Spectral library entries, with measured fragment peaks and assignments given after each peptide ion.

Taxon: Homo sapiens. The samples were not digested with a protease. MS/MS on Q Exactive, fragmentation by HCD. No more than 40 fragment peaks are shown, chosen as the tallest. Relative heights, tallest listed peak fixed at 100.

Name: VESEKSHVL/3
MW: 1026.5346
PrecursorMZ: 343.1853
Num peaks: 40
72.082 100 imm. V
84.045 9 imm. E-H2O
84.081 25 imm. K-NH3
86.097 87 imm. L/I
102.055 10 imm. E
104.071 6
110.072 9 imm. H
116.071 6
122.081 11
129.102 28
132.102 18 y_1
134.081 3
160.075 5
173.092 4
189.087 5 int ES-CO
201.123 9 a_2
215.138 4
217.081 3 int ES
225.098 4 int SH
229.119 4 b_2
231.170 5 y_2
240.134 6
282.123 11
340.653 5
346.118 5
356.192 3
376.191 4
385.194 5
390.187 5 b_7-H2O^2
399.193 5 b_7^2
400.220 5 y_7^2
447.267 8
455.734 11 y_8-H2O^2
456.242 5
464.740 8 y_8^2
526.296 4
569.267 4
654.395 4
680.298 9
698.308 5
Certainty: near certain, 99%

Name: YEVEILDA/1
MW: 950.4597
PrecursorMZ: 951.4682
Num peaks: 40
70.066 10
72.082 17 imm. V
73.066 17
75.045 11
86.097 43 imm. L/I
120.081 11
129.102 12
131.070 17
136.076 30 imm. Y
147.102 34
149.081 10
201.087 11
227.175 13 int IL
229.118 46 int EV
243.134 19 int EI
265.119 12 a_2
272.160 9
293.113 81 b_2
318.166 10 y_3
342.202 43 int VEI
358.160 18 int EVE
392.181 52 b_3
406.197 23
453.236 14
471.246 24 int EVEI
493.231 14 a_4
505.265 13
521.224 100 b_4
535.241 23
584.330 9
589.290 16
606.314 29 a_5
616.293 14 b_5-H2O
634.308 57 b_5
648.317 9
720.306 12
730.343 11
747.391 11 b_6
804.379 27
878.417 39
Certainty: near certain, 98%